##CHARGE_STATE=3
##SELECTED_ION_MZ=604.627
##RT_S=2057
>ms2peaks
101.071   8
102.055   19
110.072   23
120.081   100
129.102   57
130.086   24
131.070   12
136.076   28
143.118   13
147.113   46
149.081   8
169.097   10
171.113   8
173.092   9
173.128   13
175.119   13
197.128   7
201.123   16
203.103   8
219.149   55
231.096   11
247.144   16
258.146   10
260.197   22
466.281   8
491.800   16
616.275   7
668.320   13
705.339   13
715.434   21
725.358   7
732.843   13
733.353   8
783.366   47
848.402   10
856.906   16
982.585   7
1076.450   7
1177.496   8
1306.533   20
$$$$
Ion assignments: 147.113 -> y1, 260.197 -> y2, 668.320 -> y12++, 732.843 -> y13++, 783.366 -> y14++, 856.906 -> y15++, 247.144 -> b2, 129.102 -> y1-H2O, 130.086 -> y1-NH3, 219.149 -> a2, 173.092 -> internal TA, 203.103 -> internal TE-CO, 231.096 -> internal TE, 102.055 -> Imm-E, 120.081 -> Imm-F
Likeliest peptide: VFTESEDRTASAEEIK 0.90
Calculated monoisotopic mass: 1810.8585 Da | Intensity explained: 60% | Bonds covered: 6 of 15 | From protein: Phospholipase A-2-activating protein (PLAA, Q9Y263) | Protein positions: 296-311 | Neutral mass: 1810.859 Da

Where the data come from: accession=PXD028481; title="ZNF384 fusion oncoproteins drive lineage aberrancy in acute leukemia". The sample comes from Homo sapiens. Digestion: trypsin. The instrument was Q Exactive, and the fragmentation method was HCD.